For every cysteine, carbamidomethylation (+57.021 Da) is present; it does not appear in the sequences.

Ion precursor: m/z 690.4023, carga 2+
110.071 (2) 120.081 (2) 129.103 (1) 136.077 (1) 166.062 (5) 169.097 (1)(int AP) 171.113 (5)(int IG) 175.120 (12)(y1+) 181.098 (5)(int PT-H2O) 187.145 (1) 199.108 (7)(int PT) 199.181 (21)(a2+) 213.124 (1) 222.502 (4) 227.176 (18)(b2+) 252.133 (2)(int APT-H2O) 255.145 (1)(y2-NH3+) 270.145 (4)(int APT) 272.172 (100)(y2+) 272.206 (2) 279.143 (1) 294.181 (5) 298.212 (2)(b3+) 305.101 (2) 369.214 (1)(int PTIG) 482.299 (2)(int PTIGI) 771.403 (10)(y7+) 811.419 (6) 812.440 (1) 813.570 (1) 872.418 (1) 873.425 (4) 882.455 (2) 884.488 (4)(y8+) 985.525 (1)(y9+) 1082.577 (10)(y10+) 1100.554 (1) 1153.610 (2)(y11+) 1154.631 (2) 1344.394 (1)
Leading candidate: LLAPTIGIS[Formyl]VDPR (confidence 85%)
PTMs: formylation on S9; Formula: C62H106N16O19; Explained intensity: 81%; Source protein: 60S ribosomal protein L13 (SMACR_12601, A0A8S8ZXY5); Organism: Sordaria macrospora

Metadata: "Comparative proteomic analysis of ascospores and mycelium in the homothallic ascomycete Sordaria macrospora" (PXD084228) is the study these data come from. Derived from Sordaria macrospora. The sample: genotype: wild type; medium: SWG medium. Digestion protease: trypsin. The fragmentation method was HCD, and the measurements were made on Q Exactive HF.